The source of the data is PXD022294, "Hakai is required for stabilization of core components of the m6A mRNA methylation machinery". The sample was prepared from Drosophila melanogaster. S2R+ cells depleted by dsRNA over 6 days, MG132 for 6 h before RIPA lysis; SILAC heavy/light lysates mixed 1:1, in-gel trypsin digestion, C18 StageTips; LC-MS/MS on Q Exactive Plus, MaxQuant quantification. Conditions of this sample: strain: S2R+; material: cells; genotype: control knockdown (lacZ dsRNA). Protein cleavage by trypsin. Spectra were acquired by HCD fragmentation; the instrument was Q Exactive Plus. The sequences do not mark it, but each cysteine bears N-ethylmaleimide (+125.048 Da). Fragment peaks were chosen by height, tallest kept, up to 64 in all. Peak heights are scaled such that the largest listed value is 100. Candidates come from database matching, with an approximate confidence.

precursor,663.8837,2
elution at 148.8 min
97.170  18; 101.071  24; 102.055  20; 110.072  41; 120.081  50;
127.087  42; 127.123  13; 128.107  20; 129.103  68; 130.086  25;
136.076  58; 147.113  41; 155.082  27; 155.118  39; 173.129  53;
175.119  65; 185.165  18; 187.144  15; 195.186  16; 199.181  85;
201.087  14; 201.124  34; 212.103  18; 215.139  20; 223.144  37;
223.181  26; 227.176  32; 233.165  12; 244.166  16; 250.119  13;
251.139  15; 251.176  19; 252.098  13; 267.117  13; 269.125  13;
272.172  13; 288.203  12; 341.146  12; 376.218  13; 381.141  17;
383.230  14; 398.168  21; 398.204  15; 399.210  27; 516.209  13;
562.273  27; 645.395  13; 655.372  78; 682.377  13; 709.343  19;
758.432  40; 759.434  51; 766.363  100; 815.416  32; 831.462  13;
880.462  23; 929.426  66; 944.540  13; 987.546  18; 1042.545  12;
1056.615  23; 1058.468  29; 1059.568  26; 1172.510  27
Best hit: [+26.0157]-KLDLADGVLTGAK 0.75; other 0.25
Precursor neutral mass: 1325.753 Da
Peak identities: 147.113: y_1+, 376.218: y_4+, 645.395: y_7+, 831.462: y_9+, 944.540: y_10+, 1059.568: y_11+, 155.118: b_1+, 383.230: b_3+, 682.377: b_6+, 129.103: y_1-H2O+, 130.086: y_1-NH3+, 201.124: y_2-NH3+, 1042.545: y_11-NH3+, 251.176: b_2-NH3+, 127.123: a_1+, 655.372: prec-NH3++